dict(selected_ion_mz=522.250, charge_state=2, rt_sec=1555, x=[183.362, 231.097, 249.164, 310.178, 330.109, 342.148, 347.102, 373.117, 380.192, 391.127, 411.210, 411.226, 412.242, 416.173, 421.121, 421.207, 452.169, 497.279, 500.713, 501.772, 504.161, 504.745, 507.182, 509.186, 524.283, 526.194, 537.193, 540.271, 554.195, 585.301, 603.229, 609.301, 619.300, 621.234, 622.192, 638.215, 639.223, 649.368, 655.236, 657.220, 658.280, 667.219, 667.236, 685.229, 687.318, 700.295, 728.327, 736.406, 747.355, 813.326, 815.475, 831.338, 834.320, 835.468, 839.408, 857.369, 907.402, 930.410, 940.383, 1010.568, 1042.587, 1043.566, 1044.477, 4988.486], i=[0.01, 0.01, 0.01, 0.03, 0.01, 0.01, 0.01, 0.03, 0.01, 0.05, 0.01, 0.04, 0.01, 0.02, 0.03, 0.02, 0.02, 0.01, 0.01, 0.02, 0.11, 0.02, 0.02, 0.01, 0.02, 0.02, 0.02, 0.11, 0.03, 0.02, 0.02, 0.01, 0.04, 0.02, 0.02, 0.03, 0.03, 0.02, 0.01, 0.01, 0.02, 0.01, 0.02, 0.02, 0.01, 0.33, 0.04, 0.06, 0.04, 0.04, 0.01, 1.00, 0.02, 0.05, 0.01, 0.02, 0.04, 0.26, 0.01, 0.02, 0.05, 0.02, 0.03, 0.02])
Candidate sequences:
1. LVMC[Carbamidomethyl]ETYK: 0.65
2. IVMC[Carbamidomethyl]ETYK: 0.35
I/L variants: identical fragment masses.
Ions assigned (best match): 231.097 (int(ET)); 310.178 (y2); 411.226 (y3); 416.173 (y6 2+); 421.121 (int(MC[Carbamidomethyl]E)); 540.271 (y4); 554.195 (int(C[Carbamidomethyl]ETY)); 700.295 (y5); 813.326 (y6-H2O); 831.338 (y6); 930.410 (y7)

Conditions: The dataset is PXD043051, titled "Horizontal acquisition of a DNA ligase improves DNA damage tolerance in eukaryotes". Derived from Adineta vaga. Sample details: material: whole animal soluble protein extract. Cleaved with trypsin. The measurements were made on timsTOF Pro.